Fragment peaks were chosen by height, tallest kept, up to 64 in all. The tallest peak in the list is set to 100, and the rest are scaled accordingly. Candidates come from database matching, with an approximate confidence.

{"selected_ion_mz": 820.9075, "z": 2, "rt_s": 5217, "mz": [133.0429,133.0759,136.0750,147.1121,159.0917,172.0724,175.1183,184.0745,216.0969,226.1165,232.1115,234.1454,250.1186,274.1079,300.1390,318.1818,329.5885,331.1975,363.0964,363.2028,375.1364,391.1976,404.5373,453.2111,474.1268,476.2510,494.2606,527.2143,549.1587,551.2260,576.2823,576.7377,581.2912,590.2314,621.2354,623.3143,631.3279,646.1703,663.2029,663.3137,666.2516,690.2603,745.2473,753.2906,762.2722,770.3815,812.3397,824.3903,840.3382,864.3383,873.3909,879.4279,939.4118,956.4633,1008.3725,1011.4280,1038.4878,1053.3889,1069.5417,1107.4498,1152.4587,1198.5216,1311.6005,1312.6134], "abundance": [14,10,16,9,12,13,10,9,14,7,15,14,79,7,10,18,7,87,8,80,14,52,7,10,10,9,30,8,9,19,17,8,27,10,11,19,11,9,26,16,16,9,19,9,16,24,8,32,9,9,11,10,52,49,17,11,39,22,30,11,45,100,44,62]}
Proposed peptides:
1) NTLNELWFGIYDR - 0.99
Modified residues: none
Formula: C76H109N19O22
Matched intensity: 17%
Precursor neutral mass: 1639.800 Da
Residues the ladder does not order: N1-T2, N4-E5, G9-I10, Y11-D12
Fragment assignments:
175.1183: y1
453.2111: y3
623.3143: y5
770.3815: y6
956.4633: y7
1069.5417: y8
1312.6134: y10
216.0969: b2
136.0750: imm. Y
159.0917: imm. W

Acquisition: The sample under study is from Lepeophtheirus salmonis. Recorded for this sample: material: cement (egg string material); time: adult female; extract: SDS-PAGE gel band at 100 kDa. Proteolytic enzyme: trypsin. These are HCD spectra acquired on Orbitrap Eclipse.